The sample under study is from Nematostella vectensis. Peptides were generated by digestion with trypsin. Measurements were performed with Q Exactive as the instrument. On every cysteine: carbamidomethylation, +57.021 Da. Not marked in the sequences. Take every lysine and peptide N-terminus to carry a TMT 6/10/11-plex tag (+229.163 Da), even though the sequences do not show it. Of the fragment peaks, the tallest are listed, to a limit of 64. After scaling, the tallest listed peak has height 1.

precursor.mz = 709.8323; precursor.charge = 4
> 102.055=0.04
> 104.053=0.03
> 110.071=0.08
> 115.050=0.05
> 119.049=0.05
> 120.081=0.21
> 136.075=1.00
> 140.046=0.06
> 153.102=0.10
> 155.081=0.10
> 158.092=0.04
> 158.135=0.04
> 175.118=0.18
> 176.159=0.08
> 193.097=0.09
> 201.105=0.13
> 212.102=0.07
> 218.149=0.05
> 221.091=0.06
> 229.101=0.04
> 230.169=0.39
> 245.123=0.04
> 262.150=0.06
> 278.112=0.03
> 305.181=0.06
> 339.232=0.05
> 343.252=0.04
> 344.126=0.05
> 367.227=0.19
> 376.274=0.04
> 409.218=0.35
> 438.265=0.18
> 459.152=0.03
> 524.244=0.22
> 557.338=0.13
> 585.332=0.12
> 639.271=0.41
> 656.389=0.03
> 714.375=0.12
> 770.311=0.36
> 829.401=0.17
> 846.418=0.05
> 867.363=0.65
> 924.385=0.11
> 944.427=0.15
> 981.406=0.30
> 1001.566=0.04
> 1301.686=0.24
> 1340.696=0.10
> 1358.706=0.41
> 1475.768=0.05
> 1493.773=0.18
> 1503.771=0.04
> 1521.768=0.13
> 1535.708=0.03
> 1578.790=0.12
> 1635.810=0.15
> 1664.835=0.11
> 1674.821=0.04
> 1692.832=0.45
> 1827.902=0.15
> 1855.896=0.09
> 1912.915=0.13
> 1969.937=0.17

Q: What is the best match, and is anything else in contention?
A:
  HAFEDDKGYGGGYGGPMDDFSR, firm

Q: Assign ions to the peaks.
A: 175.118 y1 +R | 262.150 y2 +S | 409.218 y3 +F | 524.244 y4 +D | 639.271 y5 +D | 770.311 y6 +M | 867.363 y7 +P | 924.385 y8 +G | 981.406 y9 +G | 367.227 b1 +H | 438.265 b2 +A | 585.332 b3 +F | 714.375 b4 +E | 829.401 b5 +D | 944.427 b6 +D | 1301.686 b7 +K | 1358.706 b8 +G | 1521.768 b9 +Y | 1578.790 b10 +G | 1635.810 b11 +G | 1692.832 b12 +G | 1855.896 b13 +Y | 1912.915 b14 +G | 1969.937 b15 +G | 158.092 y1-NH3 | 245.123 y2-NH3 | 1340.696 b8-H2O | 1503.771 b9-H2O | 1674.821 b12-H2O | 339.232 a1 | 557.338 a3 | 1493.773 a9 | 1664.835 a12 | 1827.902 a13 | 115.050 int GG | 155.081 int GP | 193.097 int GY-CO | 201.105 int PM-CO | 212.102 int GGP | 221.091 int GY | 229.101 int PM | 278.112 int GYG | 344.126 int PMD | 459.152 int PMDD | 102.055 E immonium | 104.053 M immonium | 110.071 H immonium | 120.081 F immonium | 136.075 Y immonium | 230.169 tag ion

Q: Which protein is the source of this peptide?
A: C3H1-type domain-containing protein (NEMVEDRAFT_v1g242949, A7S573), residues 160 to 181.

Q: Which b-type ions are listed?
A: b1, b2, b3, b4, b5, b6, b7, b8, b9, b10, b11, b12, b13, b14 and b15.

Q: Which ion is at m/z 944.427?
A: m/z 944.427, ion b6, the first 6 residues (HAFEDD), charge 1+.

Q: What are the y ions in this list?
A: y1, y2, y3, y4, y5, y6, y7, y8 and y9.